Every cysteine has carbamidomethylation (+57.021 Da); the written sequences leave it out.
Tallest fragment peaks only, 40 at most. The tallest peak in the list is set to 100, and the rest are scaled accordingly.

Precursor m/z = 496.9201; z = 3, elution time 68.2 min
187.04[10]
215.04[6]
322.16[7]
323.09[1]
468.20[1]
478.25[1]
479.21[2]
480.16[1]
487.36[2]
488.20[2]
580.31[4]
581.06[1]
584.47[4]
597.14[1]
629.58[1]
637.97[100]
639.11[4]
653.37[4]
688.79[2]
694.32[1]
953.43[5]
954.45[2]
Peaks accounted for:
mz,ion
187.04,a2
215.04,b2
322.16,y2
488.20,y8(2+)
580.31,y10(2+)
584.47,b11(2+)
637.97,y11(2+)
Sequence: TIDGQSIHLSDFR
Confidence in the match: 90%
Modifications: none | Molecular formula: C64H101N19O22 | Calculated monoisotopic mass: 1487.7369 Da | Explained intensity: 81% | Bond coverage: 4 of 12 | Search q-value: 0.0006 | Organism: Thermaerobacillus caldiproteolyticus | Observed mass: 1487.738 Da

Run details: Sampled organism(s): Thermaerobacillus caldiproteolyticus. Culture supernatant after 12 h at 55°C in casein medium; proteins precipitated with TCA/acetone, denatured in guanidine-HCl, reduced, alkylated, trypsin digested, ZipTip C18 desalted; LC-MS/MS on LTQ Orbitrap Elite. Sample details: strain: 1A02591; material: culture supernatant (secretome); medium: casein medium (0.3% casein, 0.2% yeast extract, artificial seawater, pH 7.5); time: 12 h growth at 55°C; extract: TCA/acetone precipitated proteins, trypsin digest; genome: JAEILW000000000. Protein digestion was performed with trypsin. For these measurements the instrument was LTQ Orbitrap Elite and fragmentation was done by CID. Low-resolution MS/MS; allow 0.5 m/z on fragment masses.